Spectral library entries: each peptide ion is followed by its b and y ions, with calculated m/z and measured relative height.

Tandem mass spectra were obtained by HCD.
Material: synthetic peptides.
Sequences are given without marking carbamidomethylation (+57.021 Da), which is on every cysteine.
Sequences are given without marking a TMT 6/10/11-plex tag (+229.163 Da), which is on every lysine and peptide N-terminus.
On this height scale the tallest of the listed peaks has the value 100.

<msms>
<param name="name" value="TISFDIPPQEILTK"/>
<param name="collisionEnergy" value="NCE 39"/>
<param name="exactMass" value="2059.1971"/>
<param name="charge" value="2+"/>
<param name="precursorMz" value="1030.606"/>
<m_z>331.218 376.276 444.302 477.323 529.326 531.334 577.853 590.407 678.402 703.492 793.429 832.534 906.513 960.593 1003.566 1057.646 1154.698 1267.782</m_z>
<rel>28 22 17 21 2 14 13 18 11 9 100 5 22 2 2 9 30 4</rel>
<annotation>"b1" "y1" "b2" "y2" "y7 2+" "b3" "y8 2+" "y3" "b4" "y4" "b5" "y5" "b6" "y6" "b7" "y7" "y8" "y9"</annotation>
</msms>

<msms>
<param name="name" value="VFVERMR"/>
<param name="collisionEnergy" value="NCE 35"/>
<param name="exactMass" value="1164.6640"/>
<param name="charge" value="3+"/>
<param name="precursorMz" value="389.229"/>
<m_z>175.119 231.634 296.155 306.159 329.239 345.689 419.224 430.763 462.261 476.307 575.375 591.303 690.372 704.418 837.440</m_z>
<rel>92 27 2 29 100 5 28 14 7 90 18 6 6 9 12</rel>
<annotation>"y1" "y3 2+" "y4 2+" "y2" "b1" "y5 2+" "y6 2+" "b5 2+" "y3" "b2" "b3" "y4" "y5" "b4" "y6"</annotation>
</msms>

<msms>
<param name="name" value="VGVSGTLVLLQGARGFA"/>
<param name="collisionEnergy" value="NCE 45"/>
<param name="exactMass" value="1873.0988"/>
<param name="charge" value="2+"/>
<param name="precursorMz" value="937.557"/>
<m_z>237.123 329.239 386.260 450.246 485.328 521.283 572.361 578.305 629.382 706.363 730.430 819.447 843.514 932.531 942.582 1031.600 1055.666 1144.684 1302.753 1389.785 1545.875</m_z>
<rel>5 100 93 7 37 6 18 16 21 7 70 5 62 8 40 4 12 4 3 5 10</rel>
<annotation>"y2" "b1" "b2" "y4" "b3" "y5" "b4" "y6" "b5" "y7" "b6" "y8" "b7" "y9" "b8" "y10" "b9" "y11" "y13" "y14" "y16"</annotation>
</msms>

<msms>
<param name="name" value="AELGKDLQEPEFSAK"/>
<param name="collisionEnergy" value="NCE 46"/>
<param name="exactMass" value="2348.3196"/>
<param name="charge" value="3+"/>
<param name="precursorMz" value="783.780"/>
<m_z>301.207 376.276 430.250 447.313 479.310 534.345 536.824 543.334 593.366 600.355 657.395 681.413 721.916 770.443 810.456 834.964 907.509 908.498 957.613 1036.551 1072.640 1185.724 1277.694 1313.783 1442.826</m_z>
<rel>50 64 98 36 8 48 100 30 12 23 20 33 9 4 11 2 37 13 4 5 19 3 2 4 2</rel>
<annotation>"b1" "y1" "b2" "y2" "b5 2+" "y3" "b6 2+" "b3" "b7 2+" "b4" "b8 2+" "y4" "b9 2+" "b10 2+" "y5" "b11 2+" "y6" "b12 2+" "b5" "y7" "b6" "b7" "y9" "b8" "b9"</annotation>
</msms>

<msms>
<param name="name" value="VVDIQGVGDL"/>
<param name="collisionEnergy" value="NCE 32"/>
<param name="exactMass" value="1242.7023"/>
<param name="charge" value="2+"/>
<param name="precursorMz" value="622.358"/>
<m_z>132.102 247.129 304.150 329.239 403.219 428.307 460.240 543.334 656.418 784.477 841.498 940.567 997.588 1112.615</m_z>
<rel>24 19 14 6 3 9 6 70 56 52 100 20 8 10</rel>
<annotation>"y1" "y2" "y3" "b1" "y4" "b2" "y5" "b3" "b4" "b5" "b6" "b7" "b8" "b9"</annotation>
</msms>

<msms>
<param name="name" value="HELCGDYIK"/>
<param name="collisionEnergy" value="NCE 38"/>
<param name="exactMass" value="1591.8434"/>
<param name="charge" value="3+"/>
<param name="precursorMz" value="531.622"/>
<m_z>184.118 248.639 305.182 367.229 376.276 385.197 413.708 471.221 489.360 496.272 609.356 652.423 767.450 769.386 824.472 826.408 941.435 984.502 1104.498</m_z>
<rel>2 11 12 28 100 9 5 26 59 63 40 25 8 4 16 4 24 3 2</rel>
<annotation>"b1 2+" "b2 2+" "b3 2+" "b1" "y1" "b4 2+" "b5 2+" "b6 2+" "y2" "b2" "b3" "y3" "y4" "b4" "y5" "b5" "b6" "y6" "b7"</annotation>
</msms>

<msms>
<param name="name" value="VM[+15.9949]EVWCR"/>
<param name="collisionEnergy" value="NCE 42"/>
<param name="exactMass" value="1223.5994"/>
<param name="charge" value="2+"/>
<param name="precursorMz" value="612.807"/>
<m_z>175.119 329.239 335.150 476.274 521.229 605.317 620.297 704.385 749.340 890.464</m_z>
<rel>100 54 16 7 15 37 42 12 16 3</rel>
<annotation>"y1" "b1" "y2" "b2" "y3" "b3" "y4" "b4" "y5" "b5"</annotation>
</msms>